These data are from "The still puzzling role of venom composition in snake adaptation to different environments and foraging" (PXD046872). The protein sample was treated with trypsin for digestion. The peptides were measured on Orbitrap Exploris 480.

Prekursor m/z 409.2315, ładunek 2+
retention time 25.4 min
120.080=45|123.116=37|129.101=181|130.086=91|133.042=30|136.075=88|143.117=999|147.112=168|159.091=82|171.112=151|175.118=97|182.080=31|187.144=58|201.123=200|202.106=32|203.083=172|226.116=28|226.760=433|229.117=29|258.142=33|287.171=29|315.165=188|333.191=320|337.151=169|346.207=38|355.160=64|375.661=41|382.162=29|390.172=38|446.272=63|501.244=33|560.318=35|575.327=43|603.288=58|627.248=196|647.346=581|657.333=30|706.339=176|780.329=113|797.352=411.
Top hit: GLSNIWK, 0.98
Modified residues: none; Formula: C38H60N10O10; Calculated monoisotopic mass: 816.4494 Da; Share of listed intensity explained: 57%; Observed mass: 816.448 Da; Specificity: one end was not made by the enzyme; Order taken from the database: G1-L2
Peak labels: y1-H2O = 129.10; y1-NH3 = 130.09; a2 = 143.12; y1 = 147.11; imm W = 159.09; b2 = 171.11; int(LS) = 201.12; b3 = 258.14; int(LSN) = 315.17; y2 = 333.19; b4-NH3 = 355.16; y3 = 446.27; int(SNIW) = 501.24; y4 = 560.32; y5 = 647.35